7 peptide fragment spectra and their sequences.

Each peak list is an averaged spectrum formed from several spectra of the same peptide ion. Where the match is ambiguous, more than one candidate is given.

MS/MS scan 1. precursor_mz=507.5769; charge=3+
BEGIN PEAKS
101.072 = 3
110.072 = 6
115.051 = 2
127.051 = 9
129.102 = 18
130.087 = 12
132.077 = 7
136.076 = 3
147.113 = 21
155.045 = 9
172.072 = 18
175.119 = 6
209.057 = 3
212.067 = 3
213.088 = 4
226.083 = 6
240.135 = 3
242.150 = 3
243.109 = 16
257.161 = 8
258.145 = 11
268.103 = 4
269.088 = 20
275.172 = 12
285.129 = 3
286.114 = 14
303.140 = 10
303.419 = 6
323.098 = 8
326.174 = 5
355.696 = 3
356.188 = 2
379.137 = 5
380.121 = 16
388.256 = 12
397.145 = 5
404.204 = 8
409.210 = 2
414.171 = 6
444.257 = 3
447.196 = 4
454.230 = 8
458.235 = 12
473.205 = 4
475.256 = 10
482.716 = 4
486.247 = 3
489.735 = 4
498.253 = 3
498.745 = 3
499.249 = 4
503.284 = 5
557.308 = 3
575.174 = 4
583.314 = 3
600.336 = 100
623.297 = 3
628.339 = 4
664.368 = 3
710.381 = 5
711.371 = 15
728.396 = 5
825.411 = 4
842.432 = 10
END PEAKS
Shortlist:
1. M(ox)KEYTSHAVPADR - 0.90
Modifications: oxidation on M1
Matched intensity: 9%
Backbone bonds with an ion: 5 of 12
Peak identities: y1+ = 175.119 | y4+ = 458.235 | y5+ = 557.308 | y6+ = 628.339 | y11++ = 623.297 | b7++ = 447.196 | b8++ = 482.716 | parent-CH4SO+++ = 486.247 | imm. H = 110.072 | imm. Y = 136.076

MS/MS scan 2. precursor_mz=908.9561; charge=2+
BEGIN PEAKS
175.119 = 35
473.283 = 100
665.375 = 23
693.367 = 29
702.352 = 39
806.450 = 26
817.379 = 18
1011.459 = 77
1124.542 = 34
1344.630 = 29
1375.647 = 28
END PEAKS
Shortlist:
1. LSIQGGHLGHDNN(deam)GGIAR - 0.90
Modifications: deamidation on N13
Matched intensity: 100%
Backbone bonds with an ion: 7 of 17
Protein: Antigen 43 (flu, P39180)
Protein's organism: Escherichia coli
Peak identities: y1+ = 175.119 | y5+ = 473.283 | y7+ = 702.352 | y8+ = 817.379 | y10+ = 1011.459 | y11+ = 1124.542 | y14+ = 1375.647 | b7+ = 693.367 | b8+ = 806.450 | b13+ = 1344.630 | a7+ = 665.375

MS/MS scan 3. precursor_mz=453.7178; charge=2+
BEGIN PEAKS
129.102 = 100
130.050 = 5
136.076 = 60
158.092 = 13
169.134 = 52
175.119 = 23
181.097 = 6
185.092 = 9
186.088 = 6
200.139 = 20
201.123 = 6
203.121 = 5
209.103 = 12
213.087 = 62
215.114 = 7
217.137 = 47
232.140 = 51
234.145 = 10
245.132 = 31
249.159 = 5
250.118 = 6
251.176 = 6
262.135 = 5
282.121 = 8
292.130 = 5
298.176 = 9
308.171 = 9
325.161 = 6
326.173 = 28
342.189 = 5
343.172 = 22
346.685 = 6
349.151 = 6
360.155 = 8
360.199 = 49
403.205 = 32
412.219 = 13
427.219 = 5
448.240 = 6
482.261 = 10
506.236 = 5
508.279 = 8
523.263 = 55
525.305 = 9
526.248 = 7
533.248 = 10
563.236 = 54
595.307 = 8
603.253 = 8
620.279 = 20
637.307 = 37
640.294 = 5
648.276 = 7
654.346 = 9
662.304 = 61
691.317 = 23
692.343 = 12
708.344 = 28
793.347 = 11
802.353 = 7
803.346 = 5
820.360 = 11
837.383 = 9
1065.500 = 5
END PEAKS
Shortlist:
1. LMVC(cam)GGGGR - 0.99
Modifications: carbamidomethylation on C4
Matched intensity: 29%
Backbone bonds with an ion: 6 of 8
Peak identities: y1+ = 175.119 | y2+ = 232.140 | y5+ = 403.205 | y6+ = 563.236 | y6++ = 282.121 | y7+ = 662.304 | y8+ = 793.347 | b2+ = 245.132 | y1-NH3+ = 158.092 | y2-NH3+ = 215.114 | a2+ = 217.137

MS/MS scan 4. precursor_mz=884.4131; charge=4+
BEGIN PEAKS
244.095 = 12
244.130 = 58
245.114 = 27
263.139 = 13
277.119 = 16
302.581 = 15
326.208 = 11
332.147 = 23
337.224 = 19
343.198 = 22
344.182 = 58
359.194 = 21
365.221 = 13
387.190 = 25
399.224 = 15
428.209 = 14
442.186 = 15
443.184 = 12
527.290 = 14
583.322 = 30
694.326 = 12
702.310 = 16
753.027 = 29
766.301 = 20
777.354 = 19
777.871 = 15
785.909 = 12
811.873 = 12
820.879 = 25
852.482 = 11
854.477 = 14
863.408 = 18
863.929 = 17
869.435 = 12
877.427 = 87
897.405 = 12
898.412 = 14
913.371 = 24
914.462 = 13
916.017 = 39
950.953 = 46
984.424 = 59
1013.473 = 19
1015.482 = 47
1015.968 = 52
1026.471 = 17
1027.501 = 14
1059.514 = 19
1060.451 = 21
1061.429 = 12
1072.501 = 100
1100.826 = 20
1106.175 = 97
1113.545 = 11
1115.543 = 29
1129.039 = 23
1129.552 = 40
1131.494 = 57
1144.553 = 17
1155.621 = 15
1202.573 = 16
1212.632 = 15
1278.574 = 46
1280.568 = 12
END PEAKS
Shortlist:
1. MMRPGEPPTREAAESLFENLFFSEDRYDLS - 0.90
Modifications: none
Matched intensity: 52%
Backbone bonds with an ion: 14 of 29
Protein: DNA-directed RNA polymerase subunit beta (rpoB, P0A8V2)
Protein's organism: Escherichia coli
Peak identities: y7+ = 897.405 | y8+ = 984.424 | y9+ = 1131.494 | y10+ = 1278.574 | b6+ = 702.310 | b11+++ = 428.209 | b14++ = 777.354 | b15++ = 820.879 | b16++ = 877.427 | b17++ = 950.953 | b18++ = 1015.482 | b19++ = 1072.501 | b20++ = 1129.039 | b20+++ = 753.027 | b21++ = 1202.573 | b26+++ = 1013.473 | b28+++ = 1106.175 | b15-H2O++ = 811.873 | int(EN) = 244.095 | int(FE) = 277.119 | y7+ M+1 = 898.412 | b18++ M+1 = 1015.968 | b20++ M+1 = 1129.552

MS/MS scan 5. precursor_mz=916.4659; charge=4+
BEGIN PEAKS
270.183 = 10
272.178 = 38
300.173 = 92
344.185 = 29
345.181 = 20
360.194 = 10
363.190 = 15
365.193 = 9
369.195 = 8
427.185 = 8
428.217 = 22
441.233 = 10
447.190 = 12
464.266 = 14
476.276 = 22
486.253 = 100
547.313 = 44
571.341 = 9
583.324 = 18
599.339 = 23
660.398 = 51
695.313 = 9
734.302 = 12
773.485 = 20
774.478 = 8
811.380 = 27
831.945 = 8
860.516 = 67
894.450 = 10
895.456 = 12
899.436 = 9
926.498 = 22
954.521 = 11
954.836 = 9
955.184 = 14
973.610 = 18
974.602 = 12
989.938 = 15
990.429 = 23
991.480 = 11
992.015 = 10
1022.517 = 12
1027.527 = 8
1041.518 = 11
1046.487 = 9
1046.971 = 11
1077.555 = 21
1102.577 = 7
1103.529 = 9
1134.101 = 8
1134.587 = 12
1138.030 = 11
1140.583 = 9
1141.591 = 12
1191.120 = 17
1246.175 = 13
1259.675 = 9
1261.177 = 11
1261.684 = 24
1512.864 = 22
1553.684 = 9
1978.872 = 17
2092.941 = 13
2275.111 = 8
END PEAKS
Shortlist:
1. LWWIPYGETADQGAYVHYPVDDLLSILALESK - 0.90
Modifications: none
Matched intensity: 48%
Backbone bonds with an ion: 10 of 31
Protein: 4-alpha-glucanotransferase (malQ, P15977)
Protein's organism: Escherichia coli
Peak identities: y3+ = 363.190 | y4+ = 476.276 | y5+ = 547.313 | y6+ = 660.398 | y7+ = 773.485 | y8+ = 860.516 | y14+ = 1512.864 | b2+ = 300.173 | b3+ = 486.253 | b4+ = 599.339 | y3-H2O+ = 345.181 | a2+ = 272.178 | a4+ = 571.341 | int(YPV) = 360.194 | int(PVDD) = 427.185 | int(PYGE) = 447.190 | y7+ M+1 = 774.478

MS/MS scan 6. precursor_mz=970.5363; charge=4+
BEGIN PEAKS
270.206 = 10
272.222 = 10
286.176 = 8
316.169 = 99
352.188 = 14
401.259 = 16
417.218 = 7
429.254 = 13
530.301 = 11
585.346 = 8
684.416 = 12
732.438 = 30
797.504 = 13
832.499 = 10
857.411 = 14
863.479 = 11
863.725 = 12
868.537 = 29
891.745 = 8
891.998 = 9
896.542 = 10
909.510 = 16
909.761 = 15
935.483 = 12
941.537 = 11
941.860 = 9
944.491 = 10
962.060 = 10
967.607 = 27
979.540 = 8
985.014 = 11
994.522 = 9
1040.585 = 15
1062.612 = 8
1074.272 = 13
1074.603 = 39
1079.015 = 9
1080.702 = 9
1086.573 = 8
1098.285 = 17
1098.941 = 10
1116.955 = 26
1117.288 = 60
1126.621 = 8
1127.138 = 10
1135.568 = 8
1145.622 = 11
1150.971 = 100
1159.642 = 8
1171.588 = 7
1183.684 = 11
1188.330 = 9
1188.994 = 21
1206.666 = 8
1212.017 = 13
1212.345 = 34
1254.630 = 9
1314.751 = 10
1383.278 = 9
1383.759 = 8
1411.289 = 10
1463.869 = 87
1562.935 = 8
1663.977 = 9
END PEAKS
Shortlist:
1. MIAITGATGQ(deam)LGHYVIESLMKTVPASQIVAIVRNPAK - 0.99
Modifications: deamidation on Q10
Matched intensity: 68%
Backbone bonds with an ion: 20 of 36
Protein: Quinone oxidoreductase 2 (qorB, P39315)
Protein's organism: Escherichia coli
Peak identities: y5+ = 585.346 | y6+ = 684.416 | y7+ = 797.504 | y8+ = 868.537 | y9+ = 967.607 | y10+ = 1080.702 | y14+ = 1463.869 | y14++ = 732.438 | y15+ = 1562.935 | y16+ = 1663.977 | y16++ = 832.499 | y17++ = 896.542 | y18++ = 962.060 | y26++ = 1411.289 | y30+++ = 1074.603 | y31+++ = 1098.285 | y32+++ = 1117.288 | y34++++ = 891.745 | y35+++ = 1212.345 | y35++++ = 909.510 | b3+ = 316.169 | b4+ = 429.254 | b5+ = 530.301 | b32+++ = 1098.941 | b33+++ = 1150.971 | b34+++ = 1188.994 | a4+ = 401.259 | int(AIT) = 286.176 | y34++++ M+1 = 891.998 | y35++++ M+1 = 909.761

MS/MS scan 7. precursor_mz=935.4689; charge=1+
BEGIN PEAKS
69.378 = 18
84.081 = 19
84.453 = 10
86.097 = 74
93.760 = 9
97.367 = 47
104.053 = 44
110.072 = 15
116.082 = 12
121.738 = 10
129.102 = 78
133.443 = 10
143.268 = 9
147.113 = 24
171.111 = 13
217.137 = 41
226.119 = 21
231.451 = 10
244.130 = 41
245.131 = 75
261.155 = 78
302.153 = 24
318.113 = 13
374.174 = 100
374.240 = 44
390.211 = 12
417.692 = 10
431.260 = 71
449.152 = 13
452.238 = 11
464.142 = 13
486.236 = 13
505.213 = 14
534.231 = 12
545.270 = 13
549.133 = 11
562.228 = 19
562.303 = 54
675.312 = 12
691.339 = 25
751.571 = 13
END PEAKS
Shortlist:
1. MLEMGLNK - 0.99
Modifications: none
Matched intensity: 73%
Backbone bonds with an ion: 6 of 7
Protein: Asparagine--tRNA ligase (asnS, P0A8M0)
Protein's organism: Escherichia coli
Peak identities: y1+ = 147.113 | y2+ = 261.155 | y3+ = 374.240 | y4+ = 431.260 | y5+ = 562.303 | y6+ = 691.339 | b2+ = 245.131 | b3+ = 374.174 | b4+ = 505.213 | b5+ = 562.228 | b6+ = 675.312 | y1-H2O+ = 129.102 | y5-NH3+ = 545.270 | a2+ = 217.137 | int(GL) = 171.111 | int(MGL) = 302.153 | int(EMG) = 318.113 | imm. K-NH3 = 84.081 | imm. L/I = 86.097 | imm. M = 104.053

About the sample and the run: The sample is from Escherichia coli. Precursor fragmentation: HCD.